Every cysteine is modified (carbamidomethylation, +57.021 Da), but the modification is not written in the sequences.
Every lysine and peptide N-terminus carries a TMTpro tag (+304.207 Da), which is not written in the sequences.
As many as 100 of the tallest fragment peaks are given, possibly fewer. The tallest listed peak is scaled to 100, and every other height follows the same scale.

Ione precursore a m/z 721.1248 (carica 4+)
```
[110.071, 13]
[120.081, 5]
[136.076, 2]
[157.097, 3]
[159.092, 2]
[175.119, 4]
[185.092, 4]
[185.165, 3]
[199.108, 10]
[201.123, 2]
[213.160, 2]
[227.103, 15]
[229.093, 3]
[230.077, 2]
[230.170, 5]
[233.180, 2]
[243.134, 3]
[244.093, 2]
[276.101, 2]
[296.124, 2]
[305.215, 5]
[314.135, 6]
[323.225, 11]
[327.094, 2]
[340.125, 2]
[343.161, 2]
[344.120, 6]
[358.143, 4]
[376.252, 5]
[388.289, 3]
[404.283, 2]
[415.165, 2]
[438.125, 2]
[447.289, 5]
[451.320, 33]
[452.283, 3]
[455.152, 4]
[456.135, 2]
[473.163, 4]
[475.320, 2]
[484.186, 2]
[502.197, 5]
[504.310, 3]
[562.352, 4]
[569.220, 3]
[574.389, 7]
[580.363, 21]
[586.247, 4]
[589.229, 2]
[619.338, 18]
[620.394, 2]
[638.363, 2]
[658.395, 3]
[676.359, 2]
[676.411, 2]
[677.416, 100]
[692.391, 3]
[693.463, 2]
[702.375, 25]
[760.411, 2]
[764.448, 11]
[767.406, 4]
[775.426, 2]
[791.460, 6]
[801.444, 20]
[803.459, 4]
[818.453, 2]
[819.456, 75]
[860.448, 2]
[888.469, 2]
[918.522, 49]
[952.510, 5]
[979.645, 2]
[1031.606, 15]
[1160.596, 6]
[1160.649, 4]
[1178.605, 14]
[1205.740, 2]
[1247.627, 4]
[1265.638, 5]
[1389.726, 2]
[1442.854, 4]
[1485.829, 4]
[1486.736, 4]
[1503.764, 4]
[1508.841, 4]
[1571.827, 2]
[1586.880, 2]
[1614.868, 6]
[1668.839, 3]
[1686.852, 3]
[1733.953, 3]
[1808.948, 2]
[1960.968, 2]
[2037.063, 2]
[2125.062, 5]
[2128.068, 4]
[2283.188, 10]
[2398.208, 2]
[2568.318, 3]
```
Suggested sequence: AAGDTVVIENNDISPEMGSPEK
Confidence: 0.99
Alternatives: none found
Mods: only the fixed ones; Molecular formula: C110[13C]14H203N27[15N]4O44S; Monoisotopic mass: 2880.4672 Da; Intensity explained: 75%; Backbone bonds with an ion: 16 of 21; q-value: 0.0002; Protein: Kinectin 1 (Ktn1, A0A8I6A4W2); Protein positions: 1275-1296; Order taken from the database: T5-V6, N10-D12, P15-E16, M17-G18
Fragment ions: 451.320 is y1 | 580.363 is y2 | 677.416 is y3 | 764.448 is y4 | 952.510 is y6 | 1178.605 is y8 | 1265.638 is y9 | 376.252 is b1 | 447.289 is b2 | 504.310 is b3 | 619.338 is b4 | 819.456 is b6 | 918.522 is b7 | 1031.606 is b8 | 1160.649 is b9 | 1503.764 is b12 | 562.352 is y2-H2O | 803.459 is y5-H2O | 1160.596 is y8-H2O | 1247.627 is y9-H2O | 702.375 is b5-H2O | 801.444 is b6-H2O | 1486.736 is b12-NH3 | 1686.852 is b14-NH3 | 791.460 is a6 | 157.097 is int SP-CO | 185.092 is int SP | 185.165 is int VI-CO | 199.108 is int PE-CO | 201.123 is int TV | 213.160 is int VI | 227.103 is int PE | 229.093 is int NN | 230.077 is int ND | 243.134 is int IE | 244.093 is int EN | 276.101 is int MGS | 296.124 is int SPE-H2O | 314.135 is int SPE | 343.161 is int NDI | 344.120 is int NND | 358.143 is int PEM | 415.165 is int PEMG | 473.163 is int ENND | 502.197 is int PEMGS | 305.215 is intact tag

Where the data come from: Sample from Rattus norvegicus. The sample: material: hippocampus; time: young adult (8 weeks old at start); tmt mix: ethanol gavage and water gavage rats; fraction: 12. Proteins were proteolysed with trypsin. The measurements were made on Q Exactive HF.